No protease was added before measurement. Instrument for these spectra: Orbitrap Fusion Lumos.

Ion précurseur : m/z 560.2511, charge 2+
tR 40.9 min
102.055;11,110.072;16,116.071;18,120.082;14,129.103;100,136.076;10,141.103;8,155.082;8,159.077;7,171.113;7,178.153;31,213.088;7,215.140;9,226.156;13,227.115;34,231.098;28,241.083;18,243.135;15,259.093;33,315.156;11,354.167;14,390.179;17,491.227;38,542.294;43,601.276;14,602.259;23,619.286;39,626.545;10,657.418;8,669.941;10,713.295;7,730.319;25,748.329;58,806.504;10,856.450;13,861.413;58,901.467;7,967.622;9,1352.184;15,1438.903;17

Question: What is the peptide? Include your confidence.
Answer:
* EELEQTYHA: 99%

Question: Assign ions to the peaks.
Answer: 102.055 [a1] | 110.072 [Imm-H] | 136.076 [Imm-Y] | 215.140 [internal EL-CO] | 227.115 [y2] | 231.098 [a2] | 241.083 [b2-H2O] | 243.135 [internal EL] | 259.093 [b2] | 354.167 [b3-H2O] | 390.179 [y3] | 491.227 [y4] | 601.276 [y5-H2O] | 602.259 [y5-NH3] | 619.286 [y5] | 713.295 [b6-NH3] | 748.329 [y6] | 861.413 [y7]

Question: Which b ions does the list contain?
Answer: b2.

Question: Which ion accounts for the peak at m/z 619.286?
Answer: m/z 619.286 is assigned as y5, that is, the last 5 residues (QTYHA), charge 1+.

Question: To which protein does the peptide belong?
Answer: Lamin-B1 (LMNB1, P20700), residues 262 to 270.